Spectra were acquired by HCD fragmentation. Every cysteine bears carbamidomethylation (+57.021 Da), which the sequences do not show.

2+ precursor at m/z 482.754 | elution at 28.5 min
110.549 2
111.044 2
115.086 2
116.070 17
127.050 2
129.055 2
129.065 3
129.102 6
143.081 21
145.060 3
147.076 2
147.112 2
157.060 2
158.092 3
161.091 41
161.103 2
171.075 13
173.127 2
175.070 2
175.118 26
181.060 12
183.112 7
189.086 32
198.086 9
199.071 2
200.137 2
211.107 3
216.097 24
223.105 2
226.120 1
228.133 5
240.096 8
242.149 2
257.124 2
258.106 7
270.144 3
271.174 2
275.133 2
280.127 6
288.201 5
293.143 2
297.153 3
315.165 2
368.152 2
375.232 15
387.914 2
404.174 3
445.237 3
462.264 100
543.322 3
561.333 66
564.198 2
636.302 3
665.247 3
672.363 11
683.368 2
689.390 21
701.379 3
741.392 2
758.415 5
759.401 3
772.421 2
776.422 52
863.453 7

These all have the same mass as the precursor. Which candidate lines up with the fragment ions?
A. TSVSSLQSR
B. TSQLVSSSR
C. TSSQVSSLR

Answer: C
In terms of matched b and y ions, the counts are 4 for A, 4 for B and 10 for C.

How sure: 0.99
Annotation:
175.118  y1
288.201  y2
375.232  y3
462.264  y4
561.333  y5
689.390  y6
776.422  y7
863.453  y8
189.086  b2
404.174  b4
158.092  y1-NH3
271.174  y2-NH3
445.237  y4-NH3
543.322  y5-H2O
672.363  y6-NH3
758.415  y7-H2O
759.401  y7-NH3
171.075  b2-H2O
258.106  b3-H2O
161.091  a2
147.076  int(SS-CO)
157.060  int(SS-H2O)
175.070  int(SS)
198.086  int(SQ-H2O)
200.137  int(QV-CO)
216.097  int(SQ)
228.133  int(QV)
297.153  int(SQV-H2O)
315.165  int(SQV)